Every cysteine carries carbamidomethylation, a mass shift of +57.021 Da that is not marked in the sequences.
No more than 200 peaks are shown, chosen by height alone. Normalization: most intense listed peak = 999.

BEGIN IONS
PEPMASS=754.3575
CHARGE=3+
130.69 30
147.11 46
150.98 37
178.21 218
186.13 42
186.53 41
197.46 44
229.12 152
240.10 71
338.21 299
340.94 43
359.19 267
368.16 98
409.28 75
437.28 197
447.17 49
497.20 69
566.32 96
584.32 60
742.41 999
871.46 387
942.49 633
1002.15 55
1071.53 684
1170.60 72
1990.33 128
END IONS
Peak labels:
| m/z | ion |
|---|---|
| 147.11 | y1+ |
| 240.10 | b2+ |
| 359.19 | y3+ |
| 368.16 | b3+ |
| 497.20 | b4+ |
| 584.32 | y10++ |
Shortlist:
1. (-17.03)-QQQEQGDPEAPQLDELIPDK (high)
Mods: cyclisation to pyroglutamate on the N-terminus
Formula: C96H149N25O38
Mass error: +0.5 ppm
Bond coverage: 6 of 19
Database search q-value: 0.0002
Order taken from the database: Q1-Q2, Q5-A10, P11-I17, P18-D19

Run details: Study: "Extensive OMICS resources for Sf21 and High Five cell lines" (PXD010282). The study's record names Spodoptera frugiperda and Trichoplusia ni. Sample conditions: strain: High Five; material: cells; extract: tryptic peptides, high pH reversed-phase prefractionated; method: MaxQuant Andromeda peak list, HCD FTMS. The proteins underwent trypsin digestion. The software merged each recognised isotope cluster into one peak at charge 1.